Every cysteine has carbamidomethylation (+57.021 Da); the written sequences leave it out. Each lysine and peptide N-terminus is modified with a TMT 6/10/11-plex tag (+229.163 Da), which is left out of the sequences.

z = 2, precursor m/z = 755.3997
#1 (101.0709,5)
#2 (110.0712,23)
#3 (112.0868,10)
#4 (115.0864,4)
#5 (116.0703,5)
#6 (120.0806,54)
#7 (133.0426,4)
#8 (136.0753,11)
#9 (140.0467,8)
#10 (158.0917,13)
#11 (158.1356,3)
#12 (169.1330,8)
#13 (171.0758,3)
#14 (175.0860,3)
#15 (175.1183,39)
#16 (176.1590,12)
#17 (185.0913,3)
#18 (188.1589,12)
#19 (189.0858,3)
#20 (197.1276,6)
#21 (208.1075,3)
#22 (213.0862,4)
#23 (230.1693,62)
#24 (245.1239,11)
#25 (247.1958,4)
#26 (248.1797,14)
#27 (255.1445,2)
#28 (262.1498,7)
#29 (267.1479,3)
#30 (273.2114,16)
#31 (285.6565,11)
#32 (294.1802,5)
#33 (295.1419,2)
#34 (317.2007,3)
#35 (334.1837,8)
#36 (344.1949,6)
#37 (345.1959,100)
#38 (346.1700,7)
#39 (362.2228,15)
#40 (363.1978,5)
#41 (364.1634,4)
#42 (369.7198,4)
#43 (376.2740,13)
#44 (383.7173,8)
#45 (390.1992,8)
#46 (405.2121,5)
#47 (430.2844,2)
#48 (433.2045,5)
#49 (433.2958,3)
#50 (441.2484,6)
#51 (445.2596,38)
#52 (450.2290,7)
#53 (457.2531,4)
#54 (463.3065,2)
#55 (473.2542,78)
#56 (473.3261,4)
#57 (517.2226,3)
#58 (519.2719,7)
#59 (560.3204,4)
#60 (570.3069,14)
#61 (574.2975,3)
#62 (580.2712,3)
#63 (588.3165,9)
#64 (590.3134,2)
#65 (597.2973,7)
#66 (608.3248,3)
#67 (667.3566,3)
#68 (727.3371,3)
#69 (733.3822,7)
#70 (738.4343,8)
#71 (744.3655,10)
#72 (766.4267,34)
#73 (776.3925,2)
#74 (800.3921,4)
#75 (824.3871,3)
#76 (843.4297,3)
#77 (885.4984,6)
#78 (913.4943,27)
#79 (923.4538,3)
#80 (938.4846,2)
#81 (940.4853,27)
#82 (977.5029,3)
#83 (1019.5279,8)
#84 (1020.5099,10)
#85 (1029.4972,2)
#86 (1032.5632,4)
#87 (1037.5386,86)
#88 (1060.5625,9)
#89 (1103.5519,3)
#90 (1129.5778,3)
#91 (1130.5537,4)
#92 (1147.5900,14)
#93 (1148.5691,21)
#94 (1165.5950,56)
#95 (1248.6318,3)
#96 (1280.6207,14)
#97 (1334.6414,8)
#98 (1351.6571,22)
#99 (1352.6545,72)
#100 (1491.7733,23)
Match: DQPPVFFSTSR
Probability: 99%
Chemical formula: C66[13C]4H105N16[15N]O20
Theoretical neutral mass: 1508.7826 Da
Mass error: +1.5 ppm
Bond coverage: 10 of 10
Protein match: CUB domain-containing protein (NEMVEDRAFT_v1g107129, A7S776)
Residues: 71-81
Order not fixed by the main ion series: none
Fragment ions:
345.1959 b1
1037.5386 y9
473.2542 b2
230.1693 tag ion
1165.5950 y10
120.0806 immonium F
175.1183 y1
445.2596 a2
766.4267 b5
940.4853 y8
913.4943 b6
1148.5691 y10-NH3
570.3069 b3
1147.5900 b8
158.0917 y1-NH3
245.1239 y2-NH3
112.0868 immonium R-NH3
744.3655 y6
1020.5099 y9-NH3
1060.5625 b7
588.3165 internal PPVFF
738.4343 a5
1019.5279 y9-H2O
169.1330 internal PV-CO
519.2719 y9++
346.1700 y3-NH3
450.2290 y4
262.1498 y2
597.2973 y5
344.1949 internal PVF
885.4984 a6
197.1276 internal PV
441.2484 internal PPVF
101.0709 immonium Q
294.1802 internal PPV
363.1978 y3
433.2045 y4-NH3
1032.5632 a7
317.2007 a1
171.0758 internal ST-H2O
843.4297 y7
189.0858 internal ST
580.2712 y5-NH3
923.4538 y8-NH3
727.3371 y6-NH3
1129.5778 b8-H2O
1248.6318 b9
667.3566 b4
574.2975 y10-H2O++
267.1479 internal FF-CO
295.1419 internal FF

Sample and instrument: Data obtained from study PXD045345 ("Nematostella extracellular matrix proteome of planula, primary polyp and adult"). The biological source of the sample is Nematostella vectensis. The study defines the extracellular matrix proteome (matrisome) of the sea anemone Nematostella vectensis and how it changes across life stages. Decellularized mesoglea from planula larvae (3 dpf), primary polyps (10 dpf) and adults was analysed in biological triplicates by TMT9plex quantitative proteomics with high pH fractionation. Sample details: material: decellularized mesoglea (extracellular matrix). The protease here was trypsin. These spectra were measured on Q Exactive.